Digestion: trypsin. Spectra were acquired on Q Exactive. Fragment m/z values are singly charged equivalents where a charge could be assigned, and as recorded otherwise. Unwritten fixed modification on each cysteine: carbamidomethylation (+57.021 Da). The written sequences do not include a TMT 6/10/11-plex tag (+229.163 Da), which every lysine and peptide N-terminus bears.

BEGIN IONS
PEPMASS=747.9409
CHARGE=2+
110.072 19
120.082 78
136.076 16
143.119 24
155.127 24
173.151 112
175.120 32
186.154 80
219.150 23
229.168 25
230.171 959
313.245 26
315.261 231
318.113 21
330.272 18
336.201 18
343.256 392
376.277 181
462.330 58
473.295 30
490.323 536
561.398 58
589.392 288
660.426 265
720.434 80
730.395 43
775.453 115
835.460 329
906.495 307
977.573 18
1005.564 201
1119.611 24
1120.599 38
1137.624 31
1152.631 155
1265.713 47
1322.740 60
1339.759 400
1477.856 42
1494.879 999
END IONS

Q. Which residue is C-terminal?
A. K, that is, lysine.

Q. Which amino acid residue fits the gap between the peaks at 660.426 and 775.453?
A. The difference is 115.027, which corresponds to aspartate (D), residue mass 115.027.

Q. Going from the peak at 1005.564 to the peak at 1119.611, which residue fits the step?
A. The gap amounts to 114.047; the matching residue is asparagine (N) at residue mass 114.043.

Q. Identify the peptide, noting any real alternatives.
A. LFVMDAVNK - 99%

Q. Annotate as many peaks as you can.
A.
376.277 → y1
660.426 → y4
775.453 → y5
1152.631 → y8
343.256 → b1
490.323 → b2
589.392 → b3
720.434 → b4
835.460 → b5
906.495 → b6
1005.564 → b7
1119.611 → b8
473.295 → y2-NH3
315.261 → a1
462.330 → a2
561.398 → a3
977.573 → a7
1494.879 → parent
318.113 → internal-MDA
120.082 → imm F
230.171 → whole tag

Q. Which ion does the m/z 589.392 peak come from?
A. The peak at m/z 589.392 belongs to b3, i.e. the first 3 residues (LFV), charge 1+.

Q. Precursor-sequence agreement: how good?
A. The deviation from the calculated m/z of 747.9414 is -0.6 ppm.

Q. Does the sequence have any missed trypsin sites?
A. Count: 0.

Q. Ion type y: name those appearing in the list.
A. y1, y4, y5 and y8.